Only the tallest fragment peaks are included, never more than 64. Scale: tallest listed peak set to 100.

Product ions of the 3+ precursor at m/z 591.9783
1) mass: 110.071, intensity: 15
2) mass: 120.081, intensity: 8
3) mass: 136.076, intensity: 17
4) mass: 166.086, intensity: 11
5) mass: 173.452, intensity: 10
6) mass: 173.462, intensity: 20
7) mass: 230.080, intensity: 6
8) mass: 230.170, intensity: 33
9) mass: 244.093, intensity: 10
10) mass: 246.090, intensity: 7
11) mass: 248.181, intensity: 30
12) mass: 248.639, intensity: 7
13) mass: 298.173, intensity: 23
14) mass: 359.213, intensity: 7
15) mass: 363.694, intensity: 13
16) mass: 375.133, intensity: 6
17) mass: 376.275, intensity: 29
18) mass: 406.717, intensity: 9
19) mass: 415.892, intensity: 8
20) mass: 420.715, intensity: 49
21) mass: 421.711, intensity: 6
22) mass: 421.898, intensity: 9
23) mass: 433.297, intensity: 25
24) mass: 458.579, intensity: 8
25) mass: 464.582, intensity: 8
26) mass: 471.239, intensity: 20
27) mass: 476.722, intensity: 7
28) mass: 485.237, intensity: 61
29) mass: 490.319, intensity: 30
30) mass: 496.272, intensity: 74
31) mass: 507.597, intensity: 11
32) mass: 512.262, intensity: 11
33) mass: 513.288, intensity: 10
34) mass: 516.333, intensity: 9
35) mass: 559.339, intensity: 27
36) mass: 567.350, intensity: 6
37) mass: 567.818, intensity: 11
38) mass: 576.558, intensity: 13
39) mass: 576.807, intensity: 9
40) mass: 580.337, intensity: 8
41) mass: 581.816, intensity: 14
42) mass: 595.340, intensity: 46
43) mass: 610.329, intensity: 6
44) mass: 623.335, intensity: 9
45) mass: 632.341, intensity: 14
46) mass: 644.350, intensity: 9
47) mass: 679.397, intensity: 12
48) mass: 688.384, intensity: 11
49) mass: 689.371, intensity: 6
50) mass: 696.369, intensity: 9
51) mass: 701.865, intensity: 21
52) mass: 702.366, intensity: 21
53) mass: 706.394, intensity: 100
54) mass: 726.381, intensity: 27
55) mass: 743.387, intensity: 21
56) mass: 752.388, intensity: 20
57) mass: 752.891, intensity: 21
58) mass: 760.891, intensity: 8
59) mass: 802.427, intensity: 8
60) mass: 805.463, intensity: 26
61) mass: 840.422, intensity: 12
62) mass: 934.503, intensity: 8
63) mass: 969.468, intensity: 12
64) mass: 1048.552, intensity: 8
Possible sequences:
1. [TMT6plex]-EHVMNEVDTNK[TMT6plex]	confident, 99%
Mods: a TMT 6/10/11-plex tag on the N-terminus and a TMT 6/10/11-plex tag on K11
Chemical formula: C69[13C]8H126N18[15N]2O25S
Matched intensity: 56%
Bonds covered: 9 of 10
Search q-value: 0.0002
Protein match: Nucleobindin-2 (NUCB2, P80303)
Species: Homo sapiens
Ions assigned:
1) mass: 110.071, intensity: 15, annotation: imm(H)
2) mass: 120.081, intensity: 8, annotation: none
3) mass: 136.076, intensity: 17, annotation: none
4) mass: 166.086, intensity: 11, annotation: none
5) mass: 173.452, intensity: 10, annotation: none
6) mass: 173.462, intensity: 20, annotation: none
7) mass: 230.080, intensity: 6, annotation: none
8) mass: 230.170, intensity: 33, annotation: cleaved tag
9) mass: 244.093, intensity: 10, annotation: NE internal
10) mass: 246.090, intensity: 7, annotation: MN internal
11) mass: 248.181, intensity: 30, annotation: none
12) mass: 248.639, intensity: 7, annotation: b2++
13) mass: 298.173, intensity: 23, annotation: b3++
14) mass: 359.213, intensity: 7, annotation: b1+
15) mass: 363.694, intensity: 13, annotation: b4++
16) mass: 375.133, intensity: 6, annotation: MNE internal
17) mass: 376.275, intensity: 29, annotation: y1+
18) mass: 406.717, intensity: 9, annotation: none
19) mass: 415.892, intensity: 8, annotation: none
20) mass: 420.715, intensity: 49, annotation: b5++
21) mass: 421.711, intensity: 6, annotation: none
22) mass: 421.898, intensity: 9, annotation: none
23) mass: 433.297, intensity: 25, annotation: none
24) mass: 458.579, intensity: 8, annotation: none
25) mass: 464.582, intensity: 8, annotation: none
26) mass: 471.239, intensity: 20, annotation: none
27) mass: 476.722, intensity: 7, annotation: b6-NH3++
28) mass: 485.237, intensity: 61, annotation: b6++
29) mass: 490.319, intensity: 30, annotation: y2+
30) mass: 496.272, intensity: 74, annotation: b2+
31) mass: 507.597, intensity: 11, annotation: none
32) mass: 512.262, intensity: 11, annotation: none
33) mass: 513.288, intensity: 10, annotation: none
34) mass: 516.333, intensity: 9, annotation: none
35) mass: 559.339, intensity: 27, annotation: none
36) mass: 567.350, intensity: 6, annotation: a3+
37) mass: 567.818, intensity: 11, annotation: none
38) mass: 576.558, intensity: 13, annotation: none
39) mass: 576.807, intensity: 9, annotation: none
40) mass: 580.337, intensity: 8, annotation: none
41) mass: 581.816, intensity: 14, annotation: none
42) mass: 595.340, intensity: 46, annotation: b3+
43) mass: 610.329, intensity: 6, annotation: none
44) mass: 623.335, intensity: 9, annotation: none
45) mass: 632.341, intensity: 14, annotation: none
46) mass: 644.350, intensity: 9, annotation: none
47) mass: 679.397, intensity: 12, annotation: none
48) mass: 688.384, intensity: 11, annotation: y4-H2O+
49) mass: 689.371, intensity: 6, annotation: y4-NH3+
50) mass: 696.369, intensity: 9, annotation: none
51) mass: 701.865, intensity: 21, annotation: none
52) mass: 702.366, intensity: 21, annotation: none
53) mass: 706.394, intensity: 100, annotation: y4+
54) mass: 726.381, intensity: 27, annotation: b4+
55) mass: 743.387, intensity: 21, annotation: none
56) mass: 752.388, intensity: 20, annotation: none
57) mass: 752.891, intensity: 21, annotation: none
58) mass: 760.891, intensity: 8, annotation: none
59) mass: 802.427, intensity: 8, annotation: none
60) mass: 805.463, intensity: 26, annotation: y5+
61) mass: 840.422, intensity: 12, annotation: b5+
62) mass: 934.503, intensity: 8, annotation: y6+
63) mass: 969.468, intensity: 12, annotation: b6+
64) mass: 1048.552, intensity: 8, annotation: y7+

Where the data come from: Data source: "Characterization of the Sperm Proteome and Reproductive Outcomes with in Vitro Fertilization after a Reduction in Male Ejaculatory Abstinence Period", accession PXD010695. Sample origin: Homo sapiens. The sample: material: sperm from semen; clinical group: normal. Digestion enzyme: trypsin. Fragmentation by HCD; spectra measured on Orbitrap Fusion.